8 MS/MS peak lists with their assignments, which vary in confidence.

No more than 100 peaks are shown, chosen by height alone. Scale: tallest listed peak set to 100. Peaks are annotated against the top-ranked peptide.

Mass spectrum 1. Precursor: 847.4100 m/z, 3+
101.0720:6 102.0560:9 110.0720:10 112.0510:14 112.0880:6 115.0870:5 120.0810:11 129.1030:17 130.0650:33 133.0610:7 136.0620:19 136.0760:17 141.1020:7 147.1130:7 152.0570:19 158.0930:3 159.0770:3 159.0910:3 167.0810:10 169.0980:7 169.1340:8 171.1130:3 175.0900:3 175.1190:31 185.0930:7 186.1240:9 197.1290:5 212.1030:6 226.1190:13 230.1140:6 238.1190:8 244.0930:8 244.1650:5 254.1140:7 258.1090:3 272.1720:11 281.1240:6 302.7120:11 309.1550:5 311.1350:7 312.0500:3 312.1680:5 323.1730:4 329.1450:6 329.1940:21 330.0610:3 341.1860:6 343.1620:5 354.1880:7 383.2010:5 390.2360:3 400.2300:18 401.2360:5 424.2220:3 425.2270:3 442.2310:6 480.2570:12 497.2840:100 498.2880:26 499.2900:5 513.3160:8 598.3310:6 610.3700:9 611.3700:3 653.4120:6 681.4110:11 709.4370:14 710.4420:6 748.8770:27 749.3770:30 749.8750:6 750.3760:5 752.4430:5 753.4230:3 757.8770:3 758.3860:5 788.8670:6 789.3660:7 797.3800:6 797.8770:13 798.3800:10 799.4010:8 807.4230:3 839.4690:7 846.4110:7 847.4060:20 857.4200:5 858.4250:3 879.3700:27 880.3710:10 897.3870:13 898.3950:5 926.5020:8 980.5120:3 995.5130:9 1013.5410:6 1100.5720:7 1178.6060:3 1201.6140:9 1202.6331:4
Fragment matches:
  175.12 y1
  400.23 y3
  497.28 y4
  610.37 y5
  681.41 y6
  752.44 y7
  839.47 y8
  926.50 y9
  1013.54 y10
  1100.57 y11
  1201.61 y12
  897.39 b8
  158.09 y1-NH3
  383.20 y3-NH3
  480.26 y4-NH3
  995.51 y10-H2O
  354.19 b3-H3PO4
  425.23 b4-H3PO4
  799.40 b8-H3PO4
  879.37 b8-H2O
  758.39 b16-H3PO4++
  212.10 int(SAA-H2O)
  230.11 int(SAA)
  323.17 int(PPQ)
  329.15 int(PSSG)
  442.23 int(PSSGI)
  101.07 imm. Q
  112.09 imm. R-NH3
  401.24 y3 isotope
  498.29 y4 isotope
  499.29 y4 2nd isotope
  611.37 y5 isotope
  880.37 b8-H2O isotope
  898.40 b8 isotope
Potential peptides:
  RNT[+79.9663]ATSSVPSSGITSSSSAALPPQR with an M+1 precursor (prob. 50%)
  RNTATS[+79.9663]SVPSSGITSSSSAALPPQR with an M+1 precursor (prob. 25%)
  RNTAT[+79.9663]SSVPSSGITSSSSAALPPQR with an M+1 precursor (prob. 15%)
  RNTATSS[+79.9663]VPSSGITSSSSAALPPQR with an M+1 precursor (prob. 5%)
Positional isomers that this scan does not fully resolve.

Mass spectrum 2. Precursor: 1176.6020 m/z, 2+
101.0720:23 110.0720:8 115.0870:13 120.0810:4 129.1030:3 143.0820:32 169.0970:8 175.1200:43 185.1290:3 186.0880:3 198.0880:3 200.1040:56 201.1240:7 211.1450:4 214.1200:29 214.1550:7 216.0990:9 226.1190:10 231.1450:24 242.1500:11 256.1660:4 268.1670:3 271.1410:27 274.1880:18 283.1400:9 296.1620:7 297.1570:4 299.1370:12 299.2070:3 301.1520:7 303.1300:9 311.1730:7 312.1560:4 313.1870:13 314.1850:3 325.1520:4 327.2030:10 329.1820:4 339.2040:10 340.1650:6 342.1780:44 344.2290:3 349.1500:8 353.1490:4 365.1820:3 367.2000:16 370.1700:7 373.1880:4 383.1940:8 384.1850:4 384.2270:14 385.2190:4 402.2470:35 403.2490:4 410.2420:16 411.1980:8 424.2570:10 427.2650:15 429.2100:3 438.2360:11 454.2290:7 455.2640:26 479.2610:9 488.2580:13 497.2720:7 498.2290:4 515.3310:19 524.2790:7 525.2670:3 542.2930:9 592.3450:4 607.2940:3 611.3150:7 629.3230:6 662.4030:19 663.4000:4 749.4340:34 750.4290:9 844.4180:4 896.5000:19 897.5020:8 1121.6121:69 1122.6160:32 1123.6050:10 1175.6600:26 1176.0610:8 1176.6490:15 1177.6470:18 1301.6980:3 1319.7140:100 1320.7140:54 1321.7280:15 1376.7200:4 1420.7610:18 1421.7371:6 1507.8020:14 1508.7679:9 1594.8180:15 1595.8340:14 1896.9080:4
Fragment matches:
  175.12 y1
  274.19 y2
  402.25 y3
  515.33 y4
  662.40 y5
  749.43 y6
  896.50 y7
  1121.61 y9
  1319.71 y11
  1420.76 y12
  1507.80 y13
  1594.82 y14
  143.08 b2
  214.12 b3
  342.18 b4
  455.26 b5
  542.29 b6
  629.32 b7
  844.42 b9
  385.22 y3-NH3
  1301.70 y11-H2O
  325.15 b4-NH3
  438.24 b5-NH3
  524.28 b6-H2O
  525.27 b6-NH3
  611.32 b7-H2O
  115.09 a2
  314.19 a4
  427.27 a5
  198.09 int(SQ-H2O)
  200.10 int(AQ)
  201.12 int(LS)
  214.16 int(QL-CO)
  216.10 int(SQ)
  226.12 int(PQ)
  242.15 int(QL)
  271.14 int(AAQ)
  296.16 int(PTP)
  303.13 int(SSQ)
  311.17 int(QLS-H2O)
  313.19 int(AQL)
  329.18 int(QLS)
  373.19 int(PQF)
  384.23 int(AAQL)
  101.07 imm. Q
  120.08 imm. F
  403.25 y3 isotope
  897.50 y7 isotope
  1122.62 y9 isotope
  1320.71 y11 isotope
  1321.73 y11 2nd isotope
  1595.83 y14 isotope
Potential peptides:
  AAAQLSSQSSTPTPQFSFIQVR with an M+1 precursor (prob. 99%)
Mods: none; Molecular formula: C103H163N29O34

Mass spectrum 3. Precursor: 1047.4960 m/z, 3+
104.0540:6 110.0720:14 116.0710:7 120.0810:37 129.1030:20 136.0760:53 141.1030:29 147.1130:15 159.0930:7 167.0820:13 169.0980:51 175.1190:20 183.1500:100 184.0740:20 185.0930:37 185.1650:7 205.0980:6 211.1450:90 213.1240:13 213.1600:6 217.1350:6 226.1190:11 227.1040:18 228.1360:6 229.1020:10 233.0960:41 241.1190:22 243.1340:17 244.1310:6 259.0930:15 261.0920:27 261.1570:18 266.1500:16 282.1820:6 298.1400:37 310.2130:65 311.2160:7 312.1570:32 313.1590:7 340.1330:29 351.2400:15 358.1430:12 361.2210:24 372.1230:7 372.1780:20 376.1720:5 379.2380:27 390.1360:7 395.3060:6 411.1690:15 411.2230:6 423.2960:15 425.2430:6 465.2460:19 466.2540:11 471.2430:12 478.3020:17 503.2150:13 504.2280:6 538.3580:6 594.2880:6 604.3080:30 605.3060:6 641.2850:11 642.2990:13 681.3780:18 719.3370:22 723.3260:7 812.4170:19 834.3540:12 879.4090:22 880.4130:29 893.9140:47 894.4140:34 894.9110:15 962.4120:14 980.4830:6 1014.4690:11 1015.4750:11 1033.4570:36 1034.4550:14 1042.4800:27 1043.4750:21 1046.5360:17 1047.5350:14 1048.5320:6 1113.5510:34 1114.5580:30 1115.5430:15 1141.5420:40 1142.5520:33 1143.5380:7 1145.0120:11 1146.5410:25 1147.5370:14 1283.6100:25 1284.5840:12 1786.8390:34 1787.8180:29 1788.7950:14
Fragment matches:
  175.12 y1
  361.22 y3
  604.31 y5
  719.34 y6
  834.35 y7
  962.41 y8
  1033.46 y9
  1146.54 y10
  1283.61 y11
  642.30 y11++
  1786.84 y15
  893.91 y15++
  1145.01 y19++
  261.09 b2
  358.14 b3
  340.13 b3-H2O
  411.17 b4-H2O
  233.10 a2
  266.15 int(PAP)
  282.18 int(API)
  310.21 int(PIV)
  372.12 int(EEM-H2O)
  372.18 int(IEE)
  376.17 int(PMF)
  390.14 int(EEM)
  423.30 int(PIVI)
  471.24 int(VIEE)
  478.30 int(PAPIV)
  503.22 int(IEEM)
  504.23 int(PMFQ)
  641.29 int(PMFQH)
  681.38 int(PIVIEE)
  104.05 imm. M
  110.07 imm. H
  120.08 imm. F
  311.22 int(PIV) isotope
  605.31 y5 isotope
  894.41 y15++ isotope
  894.91 y15++ 2nd isotope
  1034.46 y9 isotope
  1147.54 y10 isotope
Potential peptides:
  EMPAPIVIEEMIPMFQHLAQDDQDSVR with an M+1 precursor (prob. 99%)
Mods: none; Molecular formula: C136H215N35O44S3

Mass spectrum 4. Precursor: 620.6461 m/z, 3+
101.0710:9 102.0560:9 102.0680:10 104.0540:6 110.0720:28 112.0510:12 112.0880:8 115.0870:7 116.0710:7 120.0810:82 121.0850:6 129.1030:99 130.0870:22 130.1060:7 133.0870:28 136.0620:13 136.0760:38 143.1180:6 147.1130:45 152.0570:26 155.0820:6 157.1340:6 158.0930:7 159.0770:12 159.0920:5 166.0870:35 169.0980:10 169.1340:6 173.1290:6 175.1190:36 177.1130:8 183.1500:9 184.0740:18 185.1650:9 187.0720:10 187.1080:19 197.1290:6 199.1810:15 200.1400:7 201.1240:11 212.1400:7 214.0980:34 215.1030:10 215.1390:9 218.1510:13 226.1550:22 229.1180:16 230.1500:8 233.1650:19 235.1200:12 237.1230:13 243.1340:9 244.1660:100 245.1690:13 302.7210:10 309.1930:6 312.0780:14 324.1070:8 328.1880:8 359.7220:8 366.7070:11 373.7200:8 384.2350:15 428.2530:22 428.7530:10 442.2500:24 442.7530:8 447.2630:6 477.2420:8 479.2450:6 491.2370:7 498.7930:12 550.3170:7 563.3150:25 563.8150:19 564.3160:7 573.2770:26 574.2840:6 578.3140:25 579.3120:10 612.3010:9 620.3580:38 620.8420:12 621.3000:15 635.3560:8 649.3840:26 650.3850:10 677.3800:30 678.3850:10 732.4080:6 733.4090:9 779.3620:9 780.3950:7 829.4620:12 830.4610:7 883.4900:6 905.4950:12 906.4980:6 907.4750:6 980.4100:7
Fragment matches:
  175.12 y1
  635.36 y5
  732.41 y6
  366.71 y6++
  829.46 y7
  158.09 y1-NH3
  779.36 y14-NH3++
  112.09 imm. R-NH3
  136.08 imm. Y
  733.41 y6 isotope
  830.46 y7 isotope
Potential peptides:
  KRSSTGGY[+79.9663]LPPPISYR with an M+1 precursor (prob. 45%)

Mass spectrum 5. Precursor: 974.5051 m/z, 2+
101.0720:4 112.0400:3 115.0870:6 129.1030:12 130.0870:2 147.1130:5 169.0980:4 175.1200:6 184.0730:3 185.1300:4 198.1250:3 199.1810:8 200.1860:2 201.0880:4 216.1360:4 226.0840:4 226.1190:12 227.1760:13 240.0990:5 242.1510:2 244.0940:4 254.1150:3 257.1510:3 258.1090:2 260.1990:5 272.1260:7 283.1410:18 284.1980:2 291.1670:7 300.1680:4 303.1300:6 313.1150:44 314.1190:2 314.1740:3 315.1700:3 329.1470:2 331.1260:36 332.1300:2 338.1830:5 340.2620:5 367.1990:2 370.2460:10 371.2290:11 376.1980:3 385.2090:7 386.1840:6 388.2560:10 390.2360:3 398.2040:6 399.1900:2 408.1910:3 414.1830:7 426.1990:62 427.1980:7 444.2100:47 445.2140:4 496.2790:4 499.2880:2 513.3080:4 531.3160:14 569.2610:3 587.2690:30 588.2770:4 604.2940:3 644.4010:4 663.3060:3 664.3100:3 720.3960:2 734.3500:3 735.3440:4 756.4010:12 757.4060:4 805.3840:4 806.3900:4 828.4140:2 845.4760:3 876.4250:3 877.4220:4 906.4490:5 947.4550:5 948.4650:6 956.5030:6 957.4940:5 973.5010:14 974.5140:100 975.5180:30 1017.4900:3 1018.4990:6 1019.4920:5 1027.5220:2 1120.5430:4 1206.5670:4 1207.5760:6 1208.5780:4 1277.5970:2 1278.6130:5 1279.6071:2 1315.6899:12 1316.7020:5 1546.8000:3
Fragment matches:
  175.12 y1
  376.20 y3
  663.31 y6
  734.35 y7
  805.38 y8
  876.43 y9
  947.46 y10
  1018.50 y11
  1206.57 y13
  1277.60 y14
  227.18 b2
  340.26 b3
  199.18 a2
  101.07 imm. Q
  200.19 a2 isotope
  664.31 y6 isotope
  806.39 y8 isotope
  877.42 y9 isotope
  948.47 y10 isotope
  1207.58 y13 isotope
  1208.58 y13 2nd isotope
Potential peptides:
  LILAEQASTAAAAAGTENSR with an M+3 precursor (prob. 85%)
Mods: none; Molecular formula: C80H137N25O31

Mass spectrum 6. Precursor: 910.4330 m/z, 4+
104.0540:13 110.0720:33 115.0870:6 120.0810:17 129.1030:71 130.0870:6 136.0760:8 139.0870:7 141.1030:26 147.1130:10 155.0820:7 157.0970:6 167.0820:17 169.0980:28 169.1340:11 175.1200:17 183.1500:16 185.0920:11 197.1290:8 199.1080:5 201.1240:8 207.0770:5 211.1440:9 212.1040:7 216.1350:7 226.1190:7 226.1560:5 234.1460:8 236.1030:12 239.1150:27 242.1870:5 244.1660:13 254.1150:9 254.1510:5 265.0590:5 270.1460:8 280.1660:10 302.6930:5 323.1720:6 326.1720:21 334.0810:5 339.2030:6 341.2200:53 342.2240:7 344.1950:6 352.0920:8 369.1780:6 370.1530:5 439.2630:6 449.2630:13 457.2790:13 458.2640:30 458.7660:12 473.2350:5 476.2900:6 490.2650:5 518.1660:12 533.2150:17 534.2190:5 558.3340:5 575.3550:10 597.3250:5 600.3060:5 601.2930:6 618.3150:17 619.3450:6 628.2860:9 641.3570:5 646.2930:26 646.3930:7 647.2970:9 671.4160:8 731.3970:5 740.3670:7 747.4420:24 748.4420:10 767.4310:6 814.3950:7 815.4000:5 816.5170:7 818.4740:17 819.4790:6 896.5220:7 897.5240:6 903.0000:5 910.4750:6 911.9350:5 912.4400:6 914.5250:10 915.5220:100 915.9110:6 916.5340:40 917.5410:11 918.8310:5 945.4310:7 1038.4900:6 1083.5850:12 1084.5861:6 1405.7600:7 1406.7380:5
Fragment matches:
  175.12 y1
  575.36 y5
  646.39 y6
  747.44 y7
  818.47 y8
  915.52 y9
  458.26 y9++
  558.33 y11++
  239.12 b2
  370.15 b3
  533.22 b4
  646.29 b5
  814.40 b7
  945.43 b8
  915.91 b16++
  449.26 y9-H2O++
  641.36 y13-H3PO4++
  628.29 b5-H2O
  270.15 int(PAT)
  334.08 int(PSS[+79.9663]-H2O)
  352.09 int(PSS[+79.9663])
  104.05 imm. M
  110.07 imm. H
  120.08 imm. F
  136.08 imm. Y
  458.77 y9++ isotope
  534.22 b4 isotope
  647.30 b5 isotope
  748.44 y7 isotope
  815.40 b7 isotope
  819.48 y8 isotope
Potential peptides:
  HTMYIPAMPVPDHPENPFPSS[+79.9663]PSLPATASSIIR with an M+1 precursor (prob. 65%)
  HTMYIPAMPVPDHPENPFPS[+79.9663]SPSLPATASSIIR with an M+1 precursor (prob. 15%)
  HTMYIPAMPVPDHPENPFPSSPS[+79.9663]LPATASSIIR with an M+1 precursor (prob. 10%)
  HTMYIPAMPVPDHPEN[+0.9840]PFPS[+79.9663]SPSLPATASSIIR (prob. 10%)

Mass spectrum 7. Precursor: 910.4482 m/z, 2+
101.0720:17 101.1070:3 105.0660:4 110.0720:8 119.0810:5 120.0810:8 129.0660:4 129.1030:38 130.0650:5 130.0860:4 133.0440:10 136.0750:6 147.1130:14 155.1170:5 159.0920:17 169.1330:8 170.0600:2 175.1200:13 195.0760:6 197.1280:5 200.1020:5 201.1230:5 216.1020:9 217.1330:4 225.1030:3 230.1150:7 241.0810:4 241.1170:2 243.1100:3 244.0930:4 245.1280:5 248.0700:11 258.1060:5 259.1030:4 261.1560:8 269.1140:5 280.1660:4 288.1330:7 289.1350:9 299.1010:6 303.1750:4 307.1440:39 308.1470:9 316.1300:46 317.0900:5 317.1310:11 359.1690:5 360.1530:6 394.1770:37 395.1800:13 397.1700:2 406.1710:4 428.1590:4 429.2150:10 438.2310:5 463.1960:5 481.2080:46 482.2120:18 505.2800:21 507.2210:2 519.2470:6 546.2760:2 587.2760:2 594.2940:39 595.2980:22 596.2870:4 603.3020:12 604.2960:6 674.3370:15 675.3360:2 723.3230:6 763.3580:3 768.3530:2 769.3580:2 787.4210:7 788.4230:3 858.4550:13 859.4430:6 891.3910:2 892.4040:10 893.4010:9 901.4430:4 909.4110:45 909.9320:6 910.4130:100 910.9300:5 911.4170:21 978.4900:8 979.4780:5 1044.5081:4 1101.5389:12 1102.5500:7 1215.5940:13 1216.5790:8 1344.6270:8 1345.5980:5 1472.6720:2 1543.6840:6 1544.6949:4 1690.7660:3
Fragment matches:
  175.12 y1
  303.18 y2
  546.28 y4
  603.30 y5
  674.34 y6
  787.42 y7
  858.46 y8
  1044.51 y10
  1101.54 y11
  1215.59 y12
  1344.63 y13
  1472.67 y14
  1690.77 y16
  604.30 b5
  1216.58 b12
  763.36 y15-H2O++
  587.28 b5-NH3
  101.11 a1
  901.44 precursor-NH3++
  244.09 int(GGE)
  258.11 int(GEA)
  101.07 imm. Q
  120.08 imm. F
  159.09 imm. W
  675.34 y6 isotope
  788.42 y7 isotope
  1102.55 y11 isotope
Potential peptides:
  KFAQENGGEALAGGWQR with an M+1 precursor (prob. 99%)
Mods: none; Molecular formula: C79H119N25O25

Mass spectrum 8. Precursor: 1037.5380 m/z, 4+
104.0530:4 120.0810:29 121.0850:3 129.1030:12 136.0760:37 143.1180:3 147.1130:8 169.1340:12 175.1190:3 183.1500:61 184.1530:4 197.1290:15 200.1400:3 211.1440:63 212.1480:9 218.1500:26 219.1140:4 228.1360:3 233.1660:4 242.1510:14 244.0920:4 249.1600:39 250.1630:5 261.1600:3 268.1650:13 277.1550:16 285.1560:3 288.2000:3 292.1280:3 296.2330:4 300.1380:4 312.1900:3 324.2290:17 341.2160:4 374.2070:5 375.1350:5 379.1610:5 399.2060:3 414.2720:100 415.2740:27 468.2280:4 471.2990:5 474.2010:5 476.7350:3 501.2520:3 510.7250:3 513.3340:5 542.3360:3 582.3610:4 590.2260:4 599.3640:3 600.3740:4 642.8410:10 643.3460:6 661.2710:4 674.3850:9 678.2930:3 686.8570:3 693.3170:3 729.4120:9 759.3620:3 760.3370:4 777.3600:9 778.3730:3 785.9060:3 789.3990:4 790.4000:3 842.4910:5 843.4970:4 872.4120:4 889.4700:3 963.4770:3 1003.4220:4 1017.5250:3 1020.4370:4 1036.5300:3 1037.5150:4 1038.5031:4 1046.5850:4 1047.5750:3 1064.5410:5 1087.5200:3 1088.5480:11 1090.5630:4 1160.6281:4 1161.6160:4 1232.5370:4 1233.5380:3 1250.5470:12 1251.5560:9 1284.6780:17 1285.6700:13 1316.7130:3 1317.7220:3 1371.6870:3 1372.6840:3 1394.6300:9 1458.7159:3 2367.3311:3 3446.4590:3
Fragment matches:
  147.11 y1
  674.39 y5
  789.40 y6
  1017.53 y8
  1088.55 y9
  1284.68 y11
  642.84 y11++
  1371.69 y12
  1458.72 y13
  277.16 b2
  374.21 b3
  889.47 b16++
  129.10 y1-H2O
  200.14 y3-NH3++
  778.37 y14-NH3++
  1090.56 b19-H2O++
  249.16 a2
  268.17 int(PVA)
  285.16 int(GLN)
  312.19 int(PLT)
  324.23 int(LPL)
  341.22 int(LLN)
  120.08 imm. F
  136.08 imm. Y
  121.09 imm. F isotope
  250.16 a2 isotope
  643.35 y11++ isotope
  790.40 y6 isotope
  1372.68 y12 isotope
Potential peptides:
  YLPLPLTSAC[+57.0215]LAHLLNC[+57.0215]FLGFGLNSSPVAEVDEELRK with an M+3 precursor (prob. 70%)
  YLPLPLTSAC[+57.0215]LAHLLNC[+57.0215]FLGFGLN[+0.9840]SSPVAEVDEELRK with an M+2 precursor (prob. 10%)
  YLPLPLTSAC[+57.0215]LAHLLN[+0.9840]C[+57.0215]FLGFGLNSSPVAEVDEELRK with an M+2 precursor (prob. 5%)
The extra dalton could be deamidation or an isotope peak.

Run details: The sample is from Neurospora crassa. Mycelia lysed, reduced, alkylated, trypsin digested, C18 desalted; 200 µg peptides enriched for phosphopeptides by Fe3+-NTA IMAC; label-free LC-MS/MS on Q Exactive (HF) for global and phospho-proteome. The proteins were cleaved with trypsin.